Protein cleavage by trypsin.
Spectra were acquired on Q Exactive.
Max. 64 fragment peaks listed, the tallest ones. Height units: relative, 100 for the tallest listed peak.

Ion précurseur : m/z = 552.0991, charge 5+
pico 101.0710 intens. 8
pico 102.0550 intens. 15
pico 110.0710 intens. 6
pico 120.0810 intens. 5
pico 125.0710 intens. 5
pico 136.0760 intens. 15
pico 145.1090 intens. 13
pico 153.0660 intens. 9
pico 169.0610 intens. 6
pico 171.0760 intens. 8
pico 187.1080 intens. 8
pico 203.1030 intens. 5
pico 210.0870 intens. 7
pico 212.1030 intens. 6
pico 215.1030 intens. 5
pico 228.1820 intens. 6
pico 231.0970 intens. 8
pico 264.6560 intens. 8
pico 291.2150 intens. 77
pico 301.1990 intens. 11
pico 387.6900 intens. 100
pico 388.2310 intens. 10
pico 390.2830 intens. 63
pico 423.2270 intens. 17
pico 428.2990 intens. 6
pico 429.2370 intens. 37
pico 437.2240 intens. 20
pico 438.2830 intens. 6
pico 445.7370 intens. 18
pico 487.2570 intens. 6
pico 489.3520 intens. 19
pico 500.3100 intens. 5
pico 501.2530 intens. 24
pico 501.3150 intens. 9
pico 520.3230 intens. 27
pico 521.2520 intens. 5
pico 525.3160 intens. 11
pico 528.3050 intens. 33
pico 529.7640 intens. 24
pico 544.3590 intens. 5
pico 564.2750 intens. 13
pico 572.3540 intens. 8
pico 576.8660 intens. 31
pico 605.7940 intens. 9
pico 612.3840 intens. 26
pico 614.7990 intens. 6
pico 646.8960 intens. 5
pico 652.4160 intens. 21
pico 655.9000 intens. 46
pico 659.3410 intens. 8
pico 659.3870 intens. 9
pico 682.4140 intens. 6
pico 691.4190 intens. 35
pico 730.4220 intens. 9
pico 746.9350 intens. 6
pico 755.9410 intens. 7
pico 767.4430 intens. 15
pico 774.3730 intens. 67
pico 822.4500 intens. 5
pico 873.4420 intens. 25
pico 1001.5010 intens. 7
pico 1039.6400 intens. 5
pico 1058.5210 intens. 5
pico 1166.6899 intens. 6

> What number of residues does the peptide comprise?
It has 21 residues.

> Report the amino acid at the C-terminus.
Lysine, i.e. K.

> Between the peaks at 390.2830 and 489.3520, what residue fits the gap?
Peak-to-peak difference 99.0690; matches valine (V), residue mass 99.0684.

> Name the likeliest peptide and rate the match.
[+144.1021]-FHVMDVQGSTEASAIK[+144.1021]DYVVK[+144.1021] - secure

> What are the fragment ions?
[(101.0710, "imm(Q)"), (102.0550, "imm(E)"), (110.0710, "imm(H)"), (120.0810, "imm(F)"), (136.0760, "imm(Y)"), (145.1090, "tag ion"), (187.1080, "int(DV-CO)"), (203.1030, "int(TE-CO)"), (215.1030, "int(DV)"), (231.0970, "int(TE)"), (264.6560, "b(3)^2"), (291.2150, "y(1)"), (387.6900, "b(5)^2"), (388.2310, "int(K[+144.1021]D)"), (390.2830, "y(2)"), (429.2370, "b(2)"), (437.2240, "b(6)^2"), (489.3520, "y(3)"), (500.3100, "a(3)"), (501.2530, "b(7)^2"), (501.3150, "int(IK[+144.1021]D)"), (520.3230, "y(6)^2"), (521.2520, "b(8)-NH3^2"), (528.3050, "b(3)"), (529.7640, "b(8)^2"), (544.3590, "int(SAIK[+144.1021])"), (564.2750, "b(9)-H2O^2"), (572.3540, "int(AIK[+144.1021]D)"), (576.8660, "y(7)^2"), (612.3840, "y(8)^2"), (614.7990, "b(10)-H2O^2"), (646.8960, "y(9)-H2O^2"), (652.4160, "y(4)"), (655.9000, "y(9)^2"), (659.3410, "b(4)"), (682.4140, "y(10)-H2O^2"), (691.4190, "y(10)^2"), (746.9350, "y(11)-H2O^2"), (755.9410, "y(11)^2"), (767.4430, "y(5)"), (774.3730, "b(5)"), (873.4420, "b(6)"), (1001.5010, "b(7)"), (1039.6400, "y(6)"), (1058.5210, "b(8)")]

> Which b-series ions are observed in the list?
b2, b3, b4, b5, b6, b7 and b8.

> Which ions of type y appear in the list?
y1, y2, y3, y4, y5, y6, y7, y8, y9, y10 and y11.

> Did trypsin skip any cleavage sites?
Cleavage was missed after K16, for a total of 1.